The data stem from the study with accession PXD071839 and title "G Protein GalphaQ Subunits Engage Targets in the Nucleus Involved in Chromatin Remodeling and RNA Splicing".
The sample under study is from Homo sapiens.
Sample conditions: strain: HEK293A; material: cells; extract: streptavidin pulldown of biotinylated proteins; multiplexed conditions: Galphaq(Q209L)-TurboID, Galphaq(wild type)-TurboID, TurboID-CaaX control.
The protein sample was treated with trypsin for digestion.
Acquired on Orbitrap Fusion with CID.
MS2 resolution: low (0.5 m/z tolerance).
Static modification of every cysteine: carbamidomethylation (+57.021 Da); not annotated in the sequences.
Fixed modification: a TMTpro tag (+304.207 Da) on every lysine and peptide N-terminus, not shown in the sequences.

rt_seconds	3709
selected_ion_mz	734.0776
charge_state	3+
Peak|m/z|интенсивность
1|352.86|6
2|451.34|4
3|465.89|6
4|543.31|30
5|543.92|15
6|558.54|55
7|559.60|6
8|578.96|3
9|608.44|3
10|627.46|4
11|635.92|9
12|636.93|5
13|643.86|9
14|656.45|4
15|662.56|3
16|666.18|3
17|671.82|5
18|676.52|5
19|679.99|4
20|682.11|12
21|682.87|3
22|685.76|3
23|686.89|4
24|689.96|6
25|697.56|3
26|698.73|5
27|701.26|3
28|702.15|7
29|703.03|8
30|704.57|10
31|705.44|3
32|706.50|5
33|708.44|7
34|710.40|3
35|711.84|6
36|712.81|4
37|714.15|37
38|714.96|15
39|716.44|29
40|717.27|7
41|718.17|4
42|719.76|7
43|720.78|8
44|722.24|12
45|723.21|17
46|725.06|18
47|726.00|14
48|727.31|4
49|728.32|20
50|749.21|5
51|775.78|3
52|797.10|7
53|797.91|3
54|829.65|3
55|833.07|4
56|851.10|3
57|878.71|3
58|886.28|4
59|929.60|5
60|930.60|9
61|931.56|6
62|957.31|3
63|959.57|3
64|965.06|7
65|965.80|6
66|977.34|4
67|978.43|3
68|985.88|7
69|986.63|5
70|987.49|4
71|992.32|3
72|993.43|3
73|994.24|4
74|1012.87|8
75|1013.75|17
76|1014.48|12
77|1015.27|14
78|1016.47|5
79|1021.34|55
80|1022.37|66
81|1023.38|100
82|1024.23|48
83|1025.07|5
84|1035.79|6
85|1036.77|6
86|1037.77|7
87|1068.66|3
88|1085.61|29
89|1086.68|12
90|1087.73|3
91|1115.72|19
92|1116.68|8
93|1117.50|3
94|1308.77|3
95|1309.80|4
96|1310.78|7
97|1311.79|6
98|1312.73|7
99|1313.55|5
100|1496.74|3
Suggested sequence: FRPHQDANPEKPR
Conf.: 99%
Competing matches: none close
PTMs: only the fixed ones | Formula: C85[13C]14H156N26[15N]4O26 | Intensity explained: 25% | Backbone bonds with an ion: 8 of 12 | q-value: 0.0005 | Neutral mass: 2199.211 Da | Residues the ladder does not order: F1-R2, P3-H4, Q5-D6, P9-E10
Identified fragments: 558.54 is y7^2, 543.31 is b6^2, 1085.61 is b6, 728.32 is prec-18^3, 1115.72 is y7, 1013.75 is b12^2, 1086.68 is b6 iso1, 704.57 is y3, 635.92 is b8^2, 643.86 is b11^3, 930.60 is y5, 1116.68 is y7 iso1, 797.10 is y11^2, 931.56 is y5 iso1, 679.99 is y9^2, 578.96 is b7^2, 608.44 is b2, 1496.74 is b10